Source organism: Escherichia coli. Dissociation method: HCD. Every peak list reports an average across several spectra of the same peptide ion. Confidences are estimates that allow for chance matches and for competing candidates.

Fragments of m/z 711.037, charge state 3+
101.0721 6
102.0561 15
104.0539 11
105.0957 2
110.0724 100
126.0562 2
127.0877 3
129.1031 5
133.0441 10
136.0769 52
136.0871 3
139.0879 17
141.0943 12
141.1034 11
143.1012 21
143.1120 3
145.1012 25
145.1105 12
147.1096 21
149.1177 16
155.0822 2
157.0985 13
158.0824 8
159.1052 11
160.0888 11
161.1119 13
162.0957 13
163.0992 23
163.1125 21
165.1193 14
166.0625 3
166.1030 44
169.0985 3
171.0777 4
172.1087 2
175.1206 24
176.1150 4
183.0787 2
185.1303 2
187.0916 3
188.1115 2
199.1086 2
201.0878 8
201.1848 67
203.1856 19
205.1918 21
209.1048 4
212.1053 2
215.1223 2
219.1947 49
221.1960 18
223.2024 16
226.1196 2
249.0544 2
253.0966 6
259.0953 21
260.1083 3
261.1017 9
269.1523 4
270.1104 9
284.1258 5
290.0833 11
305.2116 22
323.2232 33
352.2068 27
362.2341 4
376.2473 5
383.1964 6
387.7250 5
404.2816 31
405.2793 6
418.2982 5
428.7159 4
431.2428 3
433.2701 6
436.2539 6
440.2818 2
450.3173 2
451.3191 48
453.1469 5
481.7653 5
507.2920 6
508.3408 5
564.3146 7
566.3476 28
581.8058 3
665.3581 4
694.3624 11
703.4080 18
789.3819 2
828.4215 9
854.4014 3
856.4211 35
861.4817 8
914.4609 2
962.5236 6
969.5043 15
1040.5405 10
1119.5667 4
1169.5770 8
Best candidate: (itraq8)-VC(cam)EYIAETSAHDK(itraq8)
Match confidence: 99%
Elemental formula: C78[13C]14H147N23[15N]2O30S
Backbone bonds with an ion: 11 of 12
Protein: Formate dehydrogenase-O major subunit (fdoG, P32176)
Taxon: Escherichia coli
Peak assignments:
mz,ion
102.0561,imm. E
110.0724,imm. H
133.0441,imm. C(cam)
136.0769,imm. Y
305.2116,whole tag
352.2068,y3++
387.7250,y4++
404.2816,b1
405.2793,b1 iso1
431.2428,y5++
451.3191,y1
453.1469,C(cam)EY internal
481.7653,y6++
564.3146,b2
566.3476,y2
581.8058,y8++
665.3581,a3
703.4080,y3
828.4215,a4
856.4211,b4
861.4817,y5
962.5236,y6
969.5043,b5
1040.5405,b6
1169.5770,b7